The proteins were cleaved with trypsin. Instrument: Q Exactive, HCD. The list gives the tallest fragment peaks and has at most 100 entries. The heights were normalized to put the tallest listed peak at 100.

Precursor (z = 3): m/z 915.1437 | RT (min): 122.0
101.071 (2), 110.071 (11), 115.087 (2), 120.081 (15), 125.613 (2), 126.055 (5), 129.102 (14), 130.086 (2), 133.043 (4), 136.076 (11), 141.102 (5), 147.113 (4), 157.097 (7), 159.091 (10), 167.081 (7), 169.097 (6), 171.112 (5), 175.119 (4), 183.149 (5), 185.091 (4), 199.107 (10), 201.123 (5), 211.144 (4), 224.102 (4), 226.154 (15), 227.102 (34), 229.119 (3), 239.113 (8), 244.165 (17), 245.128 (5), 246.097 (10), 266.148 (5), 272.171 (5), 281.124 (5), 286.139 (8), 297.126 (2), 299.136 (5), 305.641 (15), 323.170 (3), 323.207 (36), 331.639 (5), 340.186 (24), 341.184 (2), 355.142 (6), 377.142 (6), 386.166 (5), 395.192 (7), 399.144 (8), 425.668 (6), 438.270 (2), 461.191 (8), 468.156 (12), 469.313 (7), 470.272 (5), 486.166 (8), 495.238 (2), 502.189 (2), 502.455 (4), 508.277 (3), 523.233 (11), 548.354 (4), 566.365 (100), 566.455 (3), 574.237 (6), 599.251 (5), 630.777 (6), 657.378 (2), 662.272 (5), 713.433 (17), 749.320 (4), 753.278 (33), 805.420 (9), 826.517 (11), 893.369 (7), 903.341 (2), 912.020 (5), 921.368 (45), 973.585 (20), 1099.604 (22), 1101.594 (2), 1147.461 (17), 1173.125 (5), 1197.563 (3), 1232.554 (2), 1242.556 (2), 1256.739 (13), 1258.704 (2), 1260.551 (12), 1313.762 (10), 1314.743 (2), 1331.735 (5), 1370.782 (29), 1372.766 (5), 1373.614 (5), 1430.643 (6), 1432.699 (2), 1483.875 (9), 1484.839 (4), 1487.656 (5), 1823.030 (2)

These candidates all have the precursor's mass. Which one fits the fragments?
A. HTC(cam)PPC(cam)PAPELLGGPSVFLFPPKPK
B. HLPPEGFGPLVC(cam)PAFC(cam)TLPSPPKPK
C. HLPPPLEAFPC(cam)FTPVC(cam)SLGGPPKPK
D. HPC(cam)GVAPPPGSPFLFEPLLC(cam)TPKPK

Which one? A, HTC(cam)PPC(cam)PAPELLGGPSVFLFPPKPK. In terms of matched b and y ions, the counts are 30 for A, 4 for B, 5 for C and 3 for D.

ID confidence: 99%
Assignments: 110.071 [Imm-H]; 120.081 [Imm-F]; 129.102 [y1-H2O]; 130.086 [y1-NH3]; 133.043 [Imm-C(cam)]; 141.102 [internal PA-CO]; 147.113 [y1]; 157.097 [internal PS-CO]; 167.081 [internal PS-H2O]; 169.097 [internal PA]; 171.112 [internal LG]; 185.091 [internal PS]; 199.107 [internal PE-CO]; 226.154 [y2-H2O]; 227.102 [internal PE]; 239.113 [b2]; 244.165 [y2]; 245.128 [internal FP]; 266.148 [internal PAP]; 297.126 [b5++]; 299.136 [internal GGPS]; 323.207 [internal PPK]; 340.186 [internal PEL]; 341.184 [internal GPSV]; 355.142 [internal C(cam)PP]; 377.142 [b6++]; 395.192 [internal PAPE]; 399.144 [b3]; 425.668 [b7++]; 461.191 [b8++]; 469.313 [y4]; 470.272 [internal FPPK]; 508.277 [internal PAPEL]; 523.233 [internal PPC(cam)PA]; 566.365 [y5]; 574.237 [b10++]; 630.777 [b11++]; 657.378 [y12++]; 713.433 [y6]; 753.278 [b6]; 826.517 [y7]; 893.369 [a8]; 912.020 [y17++]; 921.368 [b8]; 973.585 [y8]; 1147.461 [b10]; 1173.125 [y22++]; 1232.554 [a11]; 1242.556 [b11-H2O]; 1256.739 [y11]; 1260.551 [b11]; 1313.762 [y12]; 1370.782 [y13]; 1373.614 [b12]; 1430.643 [b13]; 1483.875 [y14]; 1487.656 [b14]; 1823.030 [y17]